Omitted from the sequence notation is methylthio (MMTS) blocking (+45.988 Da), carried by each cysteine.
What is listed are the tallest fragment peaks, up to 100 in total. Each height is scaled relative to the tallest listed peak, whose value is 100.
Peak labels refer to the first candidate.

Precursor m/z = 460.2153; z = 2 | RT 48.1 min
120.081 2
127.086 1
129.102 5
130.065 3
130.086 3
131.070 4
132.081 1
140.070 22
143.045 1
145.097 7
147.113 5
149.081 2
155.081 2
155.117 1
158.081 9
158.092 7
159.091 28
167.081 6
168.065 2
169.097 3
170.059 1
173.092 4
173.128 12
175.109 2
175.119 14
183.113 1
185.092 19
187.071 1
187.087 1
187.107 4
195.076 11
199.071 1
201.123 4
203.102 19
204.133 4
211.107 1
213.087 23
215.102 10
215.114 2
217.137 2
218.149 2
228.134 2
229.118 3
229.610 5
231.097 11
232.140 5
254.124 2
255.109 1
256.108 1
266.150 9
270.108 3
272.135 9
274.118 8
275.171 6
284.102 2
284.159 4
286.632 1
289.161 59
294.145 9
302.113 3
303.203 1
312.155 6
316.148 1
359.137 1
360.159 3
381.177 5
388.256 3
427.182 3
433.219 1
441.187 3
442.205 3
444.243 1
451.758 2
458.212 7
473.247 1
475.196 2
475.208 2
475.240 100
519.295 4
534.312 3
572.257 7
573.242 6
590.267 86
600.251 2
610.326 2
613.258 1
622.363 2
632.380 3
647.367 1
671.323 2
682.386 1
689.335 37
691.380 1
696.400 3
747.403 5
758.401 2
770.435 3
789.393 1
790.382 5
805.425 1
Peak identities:
- y_1 +R, 175.119
- y_2 +G, 232.140
- y_3 +G, 289.161
- y_4 +W, 475.240
- y_5 +D, 590.267
- y_6 +V, 689.335
- y_7 +T, 790.382
- b_2 +ET, 231.097
- y_1-17, 158.092
- y_2-17, 215.114
- y_3-17, 272.135
- y_4-17, 458.212
- y_4-17^2, 229.610
- y_5-18, 572.257
- y_5-17, 573.242
- y_5-18^2, 286.632
- y_6-18, 671.323
- b_2-18, 213.087
- b_3-18, 312.155
- b_4-18, 427.182
- b_5-18, 613.258
- a_2, 203.102
- internal TV-28, 173.128
- internal TV-18, 183.113
- internal VD-28, 187.107
- internal TV, 201.123
- internal VD, 215.102
- internal DW-28, 274.118
- internal DW, 302.113
- internal TVD, 316.148
- internal DWG, 359.137
- W immonium, 159.091
Candidate: ETVDWGGR
Confidence: 0.99
Modifications: none; Theoretical neutral mass: 918.4195 Da; Error: -3.8 ppm; Share of listed intensity explained: 68%; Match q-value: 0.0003; Source protein: SART-1 family protein DOT2 (AXG93_4776s1070, A0A176VUA6); Location: 777-784; Protein's organism: Marchantia polymorpha

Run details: The biological source of the sample is Marchantia polymorpha. Cleaved with trypsin. Data were collected with HCD fragmentation on Orbitrap Exploris 480.